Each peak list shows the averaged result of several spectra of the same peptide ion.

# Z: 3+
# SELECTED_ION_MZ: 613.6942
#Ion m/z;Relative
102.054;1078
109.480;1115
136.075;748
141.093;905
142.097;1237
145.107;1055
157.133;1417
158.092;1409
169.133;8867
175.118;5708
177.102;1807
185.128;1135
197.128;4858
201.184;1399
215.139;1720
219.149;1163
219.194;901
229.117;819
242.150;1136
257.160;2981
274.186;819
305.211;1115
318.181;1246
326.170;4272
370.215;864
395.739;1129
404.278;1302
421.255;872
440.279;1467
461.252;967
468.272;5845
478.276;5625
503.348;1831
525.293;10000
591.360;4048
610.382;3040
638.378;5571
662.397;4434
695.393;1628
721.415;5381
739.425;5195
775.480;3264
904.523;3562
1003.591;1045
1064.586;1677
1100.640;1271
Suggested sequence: [+304.2054]-YGLTPVELALGFVR [99%]
Elemental formula: C80[13C]7H139N20[15N]O22
Stretches of unproven order: none
Peak identities: 102.05 is E immonium, 136.08 is Y immonium, 157.13 is int. LA-CO, 158.09 is y1-NH3, 169.13 is int. PV-CO, 175.12 is y1, 185.13 is int. LA, 197.13 is int. PV, 215.14 is int. LT, 229.12 is int. VE, 242.15 is int. ALG, 257.16 is y2-NH3, 274.19 is y2, 305.21 is intact tag, 318.18 is int. LGF, 326.17 is int. PVE, 421.26 is y3, 440.28 is a1, 461.25 is y4-NH3, 468.27 is b1, 478.28 is y4, 525.29 is b2, 591.36 is y5, 610.38 is a3, 638.38 is b3, 662.40 is y6, 721.42 is b4-H2O, 739.43 is b4, 775.48 is y7, 904.52 is y8, 1003.59 is y9, 1064.59 is b7, 1100.64 is y10

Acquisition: Origin (species): Arabidopsis thaliana. Fragmentation: HCD.